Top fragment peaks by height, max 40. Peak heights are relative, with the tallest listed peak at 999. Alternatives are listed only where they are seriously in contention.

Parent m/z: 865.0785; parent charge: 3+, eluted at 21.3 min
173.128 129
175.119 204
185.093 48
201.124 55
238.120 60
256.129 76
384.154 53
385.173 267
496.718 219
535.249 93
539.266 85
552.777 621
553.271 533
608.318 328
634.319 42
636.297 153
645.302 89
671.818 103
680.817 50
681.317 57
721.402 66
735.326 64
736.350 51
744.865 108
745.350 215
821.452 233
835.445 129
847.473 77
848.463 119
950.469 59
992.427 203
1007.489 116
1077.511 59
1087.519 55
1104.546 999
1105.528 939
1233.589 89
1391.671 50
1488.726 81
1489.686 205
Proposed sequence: unassigned
Observed mass: 2592.214 Da

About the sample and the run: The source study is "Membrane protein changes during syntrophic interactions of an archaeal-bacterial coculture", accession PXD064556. Species listed for the study: Nitratidesulfovibrio vulgaris str. Hildenborough and Methanococcus maripaludis S2. Sample details: treatment: monoculture; material: whole cells; medium: CCMA medium, anaerobic, 37 °C; time: stationary phase. Enzymatic digestion was performed using trypsin. Precursors were fragmented using HCD; instrument: Orbitrap Exploris 480.